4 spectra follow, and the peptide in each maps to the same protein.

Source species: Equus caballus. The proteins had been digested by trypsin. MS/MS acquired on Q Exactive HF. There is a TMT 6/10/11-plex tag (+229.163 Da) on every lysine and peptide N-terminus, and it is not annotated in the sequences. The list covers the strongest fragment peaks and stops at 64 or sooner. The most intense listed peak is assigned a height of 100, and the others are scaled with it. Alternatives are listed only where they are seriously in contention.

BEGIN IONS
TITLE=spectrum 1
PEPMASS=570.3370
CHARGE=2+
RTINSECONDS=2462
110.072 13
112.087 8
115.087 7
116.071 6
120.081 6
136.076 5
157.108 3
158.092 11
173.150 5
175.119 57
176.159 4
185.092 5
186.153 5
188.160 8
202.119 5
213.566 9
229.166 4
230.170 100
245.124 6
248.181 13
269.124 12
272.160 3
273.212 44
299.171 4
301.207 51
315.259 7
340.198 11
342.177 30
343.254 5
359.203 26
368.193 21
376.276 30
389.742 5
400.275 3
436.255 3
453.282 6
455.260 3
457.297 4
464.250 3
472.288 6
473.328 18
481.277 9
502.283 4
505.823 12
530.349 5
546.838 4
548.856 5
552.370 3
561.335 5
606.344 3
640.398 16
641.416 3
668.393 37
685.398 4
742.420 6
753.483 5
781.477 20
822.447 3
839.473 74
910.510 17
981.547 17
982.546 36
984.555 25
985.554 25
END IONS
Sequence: APGNVIPSR (prob. 99%)
Peak annotations: Imm-R-NH3 (112.087), y1-H2O (157.108), y1-NH3 (158.092), y1 (175.119), int. PS (185.092), cleaved tag (230.170), y2-NH3 (245.124), int. PGN (269.124), a1 (273.212), b1 (301.207), y3-NH3 (342.177), y3 (359.203), int. PGNV (368.193), y4-NH3 (455.260), y4 (472.288), int. PGNVI (481.277), parent-H2O++ (561.335), a5 (640.398), b5 (668.393), y6 (685.398), y7 (742.420), a6 (753.483), b6 (781.477), y8-NH3 (822.447), y8 (839.473)

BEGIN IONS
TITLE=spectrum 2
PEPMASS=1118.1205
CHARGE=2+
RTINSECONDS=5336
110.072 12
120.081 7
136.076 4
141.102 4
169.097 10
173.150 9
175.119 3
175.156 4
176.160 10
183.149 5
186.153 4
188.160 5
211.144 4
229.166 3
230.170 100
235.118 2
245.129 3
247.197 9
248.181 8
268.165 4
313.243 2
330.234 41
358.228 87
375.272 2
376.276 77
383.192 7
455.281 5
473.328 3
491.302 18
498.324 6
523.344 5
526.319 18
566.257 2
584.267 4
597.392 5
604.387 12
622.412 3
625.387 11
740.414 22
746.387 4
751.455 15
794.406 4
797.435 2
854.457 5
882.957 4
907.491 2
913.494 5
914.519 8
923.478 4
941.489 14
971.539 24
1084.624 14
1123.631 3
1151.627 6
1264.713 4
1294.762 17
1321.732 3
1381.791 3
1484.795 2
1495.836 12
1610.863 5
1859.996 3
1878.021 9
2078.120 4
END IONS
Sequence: QPAVDGGSPILGYFIDK (prob. 99%)
Peak annotations: Imm-F (120.081), Imm-Y (136.076), int. PA-CO (141.102), int. PA (169.097), int. PI-CO (183.149), int. PI (211.144), cleaved tag (230.170), int. PAV (268.165), a1 (330.234), b1 (358.228), y1 (376.276), int. PAVD (383.192), b2 (455.281), y2 (491.302), a3 (498.324), b3 (526.319), a4 (597.392), y3 (604.387), b4 (625.387), b5 (740.414), y4 (751.455), b6 (797.435), b7 (854.457), a8 (913.494), y5 (914.519), b8-H2O (923.478), b8 (941.489), y6 (971.539), y7 (1084.624), a10 (1123.631), b10 (1151.627), b11 (1264.713), y9 (1294.762), b12 (1321.732), y10 (1381.791), b13 (1484.795), y12 (1495.836), y13 (1610.863), y16 (1878.021)

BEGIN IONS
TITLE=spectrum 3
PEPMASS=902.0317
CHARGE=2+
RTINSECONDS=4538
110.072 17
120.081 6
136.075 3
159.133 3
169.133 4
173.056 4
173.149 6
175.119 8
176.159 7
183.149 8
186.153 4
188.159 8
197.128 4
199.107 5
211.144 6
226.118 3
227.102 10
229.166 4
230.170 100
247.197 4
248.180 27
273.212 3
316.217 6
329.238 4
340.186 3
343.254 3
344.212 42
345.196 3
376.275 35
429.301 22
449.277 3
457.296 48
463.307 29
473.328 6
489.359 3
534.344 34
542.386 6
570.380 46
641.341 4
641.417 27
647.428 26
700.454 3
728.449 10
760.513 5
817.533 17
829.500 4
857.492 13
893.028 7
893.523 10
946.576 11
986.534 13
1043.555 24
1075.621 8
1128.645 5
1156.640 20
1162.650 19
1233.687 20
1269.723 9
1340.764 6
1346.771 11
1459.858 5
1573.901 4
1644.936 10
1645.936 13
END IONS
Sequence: NLLASEEGIIASK (prob. 99%)
Peak annotations: cleaved tag (230.170), a1 (316.217), b1 (344.212), y1 (376.275), a2 (429.301), b2 (457.296), y2 (463.307), y3 (534.344), a3 (542.386), b3 (570.380), b4 (641.417), y4 (647.428), a5 (700.454), b5 (728.449), y5 (760.513), y6 (817.533), a6 (829.500), b6 (857.492), parent-H2O++ (893.028), parent-NH3++ (893.523), y7 (946.576), b7 (986.534), b8 (1043.555), y8 (1075.621), a9 (1128.645), b9 (1156.640), y9 (1162.650), y10 (1233.687), b10 (1269.723), b11 (1340.764), y11 (1346.771), y12 (1459.858)

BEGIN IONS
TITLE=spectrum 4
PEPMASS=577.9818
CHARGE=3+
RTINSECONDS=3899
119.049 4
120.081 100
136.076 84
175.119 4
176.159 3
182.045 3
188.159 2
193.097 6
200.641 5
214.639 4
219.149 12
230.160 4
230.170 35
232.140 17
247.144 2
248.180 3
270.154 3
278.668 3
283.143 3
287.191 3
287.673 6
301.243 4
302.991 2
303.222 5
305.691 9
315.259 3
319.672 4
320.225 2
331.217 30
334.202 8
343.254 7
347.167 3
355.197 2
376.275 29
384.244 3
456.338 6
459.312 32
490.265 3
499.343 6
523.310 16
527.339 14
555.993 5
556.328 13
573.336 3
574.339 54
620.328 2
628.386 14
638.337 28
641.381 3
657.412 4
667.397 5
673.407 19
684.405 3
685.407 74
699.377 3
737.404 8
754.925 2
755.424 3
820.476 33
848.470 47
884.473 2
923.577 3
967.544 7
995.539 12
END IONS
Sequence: TPVTGYFVDM(+15.99)K (prob. 99%)
Peak annotations: Imm-F (120.081), Imm-Y (136.076), int. FV-CO (219.149), cleaved tag (230.170), int. FV (247.144), y3-CH4SO++ (287.673), a1 (303.222), y3++ (319.672), b1 (331.217), int. PVTG (355.197), y1 (376.275), y2-CH4SO (459.312), a3 (499.343), y2 (523.310), b3 (527.339), y3-CH4SO (574.339), y3-H2O (620.328), b4 (628.386), y3 (638.337), a5 (657.412), b5-H2O (667.397), y4-CH4SO (673.407), b5 (685.407), y4 (737.404), a6 (820.476), b6 (848.470), y5 (884.473), a7 (967.544), b7 (995.539)

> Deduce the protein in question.
Myomesin-1 (MYOM1, A0A9L0SLX0).